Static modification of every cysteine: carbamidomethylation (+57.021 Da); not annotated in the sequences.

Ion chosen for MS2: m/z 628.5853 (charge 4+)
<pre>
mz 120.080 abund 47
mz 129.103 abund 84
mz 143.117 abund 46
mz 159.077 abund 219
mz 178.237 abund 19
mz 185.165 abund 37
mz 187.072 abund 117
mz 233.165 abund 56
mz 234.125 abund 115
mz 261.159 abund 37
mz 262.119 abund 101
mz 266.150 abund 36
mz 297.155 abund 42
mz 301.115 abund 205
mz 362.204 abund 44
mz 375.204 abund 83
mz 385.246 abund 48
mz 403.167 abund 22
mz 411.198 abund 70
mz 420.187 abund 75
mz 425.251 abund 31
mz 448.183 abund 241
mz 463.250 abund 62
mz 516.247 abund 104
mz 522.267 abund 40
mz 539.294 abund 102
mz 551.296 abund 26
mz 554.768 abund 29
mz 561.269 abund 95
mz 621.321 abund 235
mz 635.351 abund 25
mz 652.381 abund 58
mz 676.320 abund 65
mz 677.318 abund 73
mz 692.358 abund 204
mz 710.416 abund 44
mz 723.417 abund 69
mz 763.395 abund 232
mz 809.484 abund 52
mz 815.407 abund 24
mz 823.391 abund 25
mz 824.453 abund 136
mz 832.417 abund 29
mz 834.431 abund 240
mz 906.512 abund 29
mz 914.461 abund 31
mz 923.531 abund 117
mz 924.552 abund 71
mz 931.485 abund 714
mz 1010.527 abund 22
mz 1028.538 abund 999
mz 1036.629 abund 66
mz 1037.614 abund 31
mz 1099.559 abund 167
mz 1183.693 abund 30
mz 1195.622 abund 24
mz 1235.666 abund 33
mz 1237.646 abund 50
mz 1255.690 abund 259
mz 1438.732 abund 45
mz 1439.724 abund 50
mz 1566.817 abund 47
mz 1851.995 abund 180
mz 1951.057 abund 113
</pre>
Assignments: F immonium (120.080), y1-H2O (129.103), a2 (159.077), b2 (187.072), internal-FI-CO (233.165), internal-NF-CO (234.125), internal-FI (261.159), internal-NF (262.119), internal-PPA (266.150), internal-PAQ (297.155), b3 (301.115), y3 (362.204), internal-NFI (375.204), internal-IVTA (385.246), internal-PAQN (411.198), a4 (420.187), internal-KPAQ (425.251), b4 (448.183), y4 (463.250), b5 (561.269), y6 (621.321), y7 (692.358), y8 (763.395), b8 (832.417), y9 (834.431), y10-NH3 (914.461), y10 (931.485), y11-H2O (1010.527), y11 (1028.538), y15 (1438.732), y15 isotope (1439.724), y16 (1566.817), y19 (1851.995), y20 (1951.057)
Peptide: DANFIVTAIKPAQNPPAAAASTNTK
Probability: 0.99
Competing matches: n/a
Monoisotopic mass: 2510.3129 Da | Mass error: -0.3 ppm

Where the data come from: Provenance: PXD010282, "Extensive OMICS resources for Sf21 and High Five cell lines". Species in the dataset: Spodoptera frugiperda and Trichoplusia ni. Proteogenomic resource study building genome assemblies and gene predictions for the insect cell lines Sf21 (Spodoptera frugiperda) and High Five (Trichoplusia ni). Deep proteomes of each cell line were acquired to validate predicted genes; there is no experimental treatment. Conditions of this sample: strain: High Five; material: cells; extract: tryptic peptides, high pH reversed-phase prefractionated; method: MaxQuant Andromeda peak list, HCD FTMS. Proteins were digested with trypsin. These are deconvoluted peaks, so an ion of higher charge, the precursor included, can appear at its 1+ m/z.